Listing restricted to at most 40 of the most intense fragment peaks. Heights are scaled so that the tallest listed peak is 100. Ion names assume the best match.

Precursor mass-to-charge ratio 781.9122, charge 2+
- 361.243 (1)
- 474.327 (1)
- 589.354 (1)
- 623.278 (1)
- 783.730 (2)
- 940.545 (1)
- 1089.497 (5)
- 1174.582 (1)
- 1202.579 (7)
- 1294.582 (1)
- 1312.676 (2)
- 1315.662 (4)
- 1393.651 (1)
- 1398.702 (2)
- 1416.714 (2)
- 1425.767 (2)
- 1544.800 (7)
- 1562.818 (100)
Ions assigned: {"y3": 361.24, "y4": 474.33, "y5": 589.35, "b5": 623.28, "y8": 940.55, "b9": 1089.50, "a10": 1174.58, "b10": 1202.58, "y11": 1312.68, "b11": 1315.66, "b12-H2O": 1398.70, "b12": 1416.71, "y12": 1425.77, "parent": 1562.82}
Assignment: HLENELTHDIITK
How sure: 99%
Calculated monoisotopic mass: 1561.8100 Da | Error: -0.1 ppm | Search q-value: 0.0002 | Organism: Homo sapiens

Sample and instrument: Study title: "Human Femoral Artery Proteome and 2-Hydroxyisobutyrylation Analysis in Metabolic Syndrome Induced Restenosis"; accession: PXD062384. The material is from Homo sapiens. Digest: trypsin. MS used: timsTOF Pro. Where isotope peaks gave a fragment's charge, it was converted to its singly charged m/z.